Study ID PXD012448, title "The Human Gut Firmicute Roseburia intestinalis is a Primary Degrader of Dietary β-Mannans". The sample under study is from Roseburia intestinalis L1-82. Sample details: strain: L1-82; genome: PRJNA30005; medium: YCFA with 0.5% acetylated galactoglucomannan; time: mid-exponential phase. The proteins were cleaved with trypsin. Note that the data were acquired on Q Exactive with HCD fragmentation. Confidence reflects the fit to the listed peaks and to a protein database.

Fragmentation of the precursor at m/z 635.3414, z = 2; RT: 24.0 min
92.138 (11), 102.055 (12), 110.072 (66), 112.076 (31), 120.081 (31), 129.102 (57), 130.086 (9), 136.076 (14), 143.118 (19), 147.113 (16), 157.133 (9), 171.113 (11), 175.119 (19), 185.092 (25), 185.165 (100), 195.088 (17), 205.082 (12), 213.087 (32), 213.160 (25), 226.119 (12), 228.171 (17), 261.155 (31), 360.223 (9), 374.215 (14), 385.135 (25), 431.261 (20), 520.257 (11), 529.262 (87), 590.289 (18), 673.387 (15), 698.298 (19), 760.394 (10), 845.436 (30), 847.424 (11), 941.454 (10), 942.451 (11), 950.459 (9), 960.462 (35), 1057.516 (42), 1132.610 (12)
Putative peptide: VLPDGDLEAVNK
Certainty: 0.99
Modifications: none
Formula: C55H92N14O20
Calculated monoisotopic mass: 1268.6612 Da
Precursor error: +5.5 ppm
Share of listed intensity explained: 65%
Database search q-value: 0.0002
Taxon: Roseburia intestinalis
Order not shown by the fragments: V1-L2, G5-D6, L7-E8
Peak labels: {"185.165": "a2", "529.262": "y10++", "129.102": "y1-H2O", "1057.516": "y10", "960.462": "y9", "213.087": "internal-PD", "261.155": "y2", "845.436": "y8", "185.092": "internal-PD-CO", "385.135": "internal-PDGD", "213.160": "b2", "431.261": "y4", "143.118": "internal-AV-CO", "147.113": "y1", "673.387": "y6", "102.055": "Imm-E", "520.257": "y10-H2O++", "942.451": "y9-H2O", "171.113": "internal-AV", "130.086": "y1-NH3", "360.223": "y3"}